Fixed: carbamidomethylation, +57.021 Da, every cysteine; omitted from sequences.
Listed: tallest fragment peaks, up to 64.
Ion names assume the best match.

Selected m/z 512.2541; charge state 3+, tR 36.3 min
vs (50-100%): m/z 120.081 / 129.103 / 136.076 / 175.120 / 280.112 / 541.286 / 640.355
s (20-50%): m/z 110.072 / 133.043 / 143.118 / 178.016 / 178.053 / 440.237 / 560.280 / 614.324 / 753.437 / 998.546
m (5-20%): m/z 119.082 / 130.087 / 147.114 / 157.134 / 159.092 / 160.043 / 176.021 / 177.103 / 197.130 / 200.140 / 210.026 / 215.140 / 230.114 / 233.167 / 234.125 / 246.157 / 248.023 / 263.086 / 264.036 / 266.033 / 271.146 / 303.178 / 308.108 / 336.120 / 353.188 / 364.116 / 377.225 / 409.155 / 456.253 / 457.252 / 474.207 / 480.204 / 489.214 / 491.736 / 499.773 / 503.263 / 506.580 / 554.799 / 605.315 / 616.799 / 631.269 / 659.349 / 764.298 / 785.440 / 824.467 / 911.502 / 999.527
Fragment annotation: 175.120 y_1 +R, 303.178 y_2 +Q, 440.237 y_3 +H, 541.286 y_4 +T, 271.146 y_4(2+), 640.355 y_5 +V, 753.437 y_6 +L, 377.225 y_6(2+), 824.467 y_7 +A, 911.502 y_8 +S, 456.253 y_8(2+), 998.546 y_9 +S, 499.773 y_9(2+), 614.324 y_11(2+) +TQ, 308.108 b_2 +CF, 409.155 b_3 +T, 616.799 b_11(2+), 554.799 y_10-H2O(2+), 605.315 y_11-H2O(2+), 764.298 b_7-H2O, 133.043 a_1, 280.112 a_2, 506.580 precursor-NH3(3+), 230.114 int TQ, 110.072 H immonium, 120.081 F immonium
Suggested sequence: CFTQSSALVTHQR [secure, 99%]
Molecular formula: C64H103N21O21S | Theoretical neutral mass: 1533.7358 Da | Error: +3.0 ppm | Intensity explained: 53% | Bond coverage: 11 of 12 | Species: Homo sapiens | Measured neutral mass: 1533.740 Da | Order not shown by the fragments: C1-F2

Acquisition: Organism(s): Homo sapiens. Recorded for this sample: treatment: SP1 motif DNA; method: label-free; reduction/alkylation: DTT and iodoacetamide. Digestion enzyme: trypsin. Fragmented using HCD.